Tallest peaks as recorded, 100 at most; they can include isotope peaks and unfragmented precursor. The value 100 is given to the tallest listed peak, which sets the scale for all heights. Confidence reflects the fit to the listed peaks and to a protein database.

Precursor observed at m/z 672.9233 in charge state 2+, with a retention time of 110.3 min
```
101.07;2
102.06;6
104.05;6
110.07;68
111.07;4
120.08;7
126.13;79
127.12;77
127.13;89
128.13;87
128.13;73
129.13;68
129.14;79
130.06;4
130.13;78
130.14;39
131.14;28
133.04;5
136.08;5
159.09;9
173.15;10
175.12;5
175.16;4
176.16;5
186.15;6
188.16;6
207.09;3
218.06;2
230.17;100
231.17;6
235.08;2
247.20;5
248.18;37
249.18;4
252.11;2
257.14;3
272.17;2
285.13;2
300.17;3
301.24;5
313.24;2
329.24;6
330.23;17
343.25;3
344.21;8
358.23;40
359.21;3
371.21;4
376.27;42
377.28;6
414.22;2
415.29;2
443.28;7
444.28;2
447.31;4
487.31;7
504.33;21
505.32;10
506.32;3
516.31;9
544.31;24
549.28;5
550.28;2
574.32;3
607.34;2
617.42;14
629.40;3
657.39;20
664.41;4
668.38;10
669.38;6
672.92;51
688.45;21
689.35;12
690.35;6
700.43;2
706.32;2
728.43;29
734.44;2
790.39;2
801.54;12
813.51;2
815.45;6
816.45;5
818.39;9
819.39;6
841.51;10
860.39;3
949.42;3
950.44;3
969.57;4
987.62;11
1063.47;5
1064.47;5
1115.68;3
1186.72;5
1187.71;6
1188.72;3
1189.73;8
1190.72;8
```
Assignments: 230.17 = intact tag | 127.13 = tag reporter | 128.13 = tag reporter | 129.14 = tag reporter | 126.13 = tag reporter | 130.13 = tag reporter | 127.12 = tag reporter | 128.13 = tag reporter | 129.13 = tag reporter | 672.92 = precursor(2+) | 376.27 = y1 | 358.23 = b1 | 130.14 = tag reporter | 728.43 = b4 | 131.14 = tag reporter | 544.31 = b2 | 688.45 = y4 | 504.33 = y2 | 657.39 = b3 | 330.23 = a1 | 617.42 = y3 | 801.54 = y5 | 987.62 = y6 | 841.51 = b5 | 159.09 = immonium W | 516.31 = a2 | 487.31 = y2-NH3 | 231.17 = intact tag+i | 377.28 = y1+i | 969.57 = b6 | 664.41 = precursor-NH3(2+) | 371.21 = internal WLA | 629.40 = a3 | 101.07 = immonium Q | 813.51 = a5 | 700.43 = a4
Potential peptides:
#1 [TMT6plex]-QWLAIQK[TMT6plex] - near certain
Modified residues: a TMT 6/10/11-plex tag on the N-terminus and a TMT 6/10/11-plex tag on K7
Molecular formula: C58[13C]8H107N13[15N]2O14
Share of listed intensity explained: 75%
Source protein: Protein AATF (Aatf, Q9JKX4)
Protein positions: 456-462
Observed mass: 1343.832 Da

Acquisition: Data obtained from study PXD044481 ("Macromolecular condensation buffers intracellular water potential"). The sample was sourced from Mus musculus. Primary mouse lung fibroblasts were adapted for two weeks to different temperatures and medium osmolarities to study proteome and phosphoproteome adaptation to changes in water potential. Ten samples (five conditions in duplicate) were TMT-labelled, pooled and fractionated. Experimental condition: material: primary lung fibroblasts; tmt channels: control, hypoosmotic, hyperosmotic, low temperature, high temperature (duplicates) mixed in one run. Protein cleavage by trypsin. Recorded with HCD fragmentation (instrument: Q Exactive).